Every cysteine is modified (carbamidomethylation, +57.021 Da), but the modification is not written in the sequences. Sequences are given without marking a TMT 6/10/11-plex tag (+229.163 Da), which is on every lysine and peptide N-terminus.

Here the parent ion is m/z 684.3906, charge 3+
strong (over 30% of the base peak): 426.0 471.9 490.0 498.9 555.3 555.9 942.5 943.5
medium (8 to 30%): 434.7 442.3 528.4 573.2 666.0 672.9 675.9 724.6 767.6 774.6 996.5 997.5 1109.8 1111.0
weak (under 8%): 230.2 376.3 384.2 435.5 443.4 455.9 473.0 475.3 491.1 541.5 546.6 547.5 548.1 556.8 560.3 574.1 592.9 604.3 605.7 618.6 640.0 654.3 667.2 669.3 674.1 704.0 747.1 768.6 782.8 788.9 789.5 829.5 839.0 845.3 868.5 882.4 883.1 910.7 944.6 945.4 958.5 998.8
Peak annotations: 573.2 (y5); 774.6 (y7); 942.5 (y9); 471.9 (y9++); 528.4 (y10++); 442.3 (b2); 654.3 (b4); 767.6 (b5); 868.5 (b6); 434.7 (b6++); 996.5 (b7); 498.9 (b7++); 1109.8 (b8); 669.3 (y6-H2O); 555.3 (b8++ or y5-H2O); 574.1 (y5 iso1); 768.6 (b5 iso1); 943.5 (y9 iso1); 997.5 (b7 iso1)
Best candidate: LVPDLTQIPASNPLMGR
Estimated confidence: 0.99
Could also be: nothing close
Modified residues: only the fixed ones | Formula: C88[13C]4H156N23[15N]O26S | Calculated mass: 2050.1448 Da | Matched intensity: 57% | Cleavages seen: 8 of 16 | Organism: Paratrimastix pyriformis | Neutral mass: 2050.150 Da | Stretches of unproven order: L1-V2, P3-D4, P9-A10, S11-N12, P13-R17

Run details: Species: Paratrimastix pyriformis. The sample: material: cells; tmt channels: differential centrifugation subcellular fractions (LOPIT). The peptides come from proteins digested with trypsin. Run on Orbitrap Fusion, fragmented with CID. MS2 resolution: low (0.5 m/z tolerance).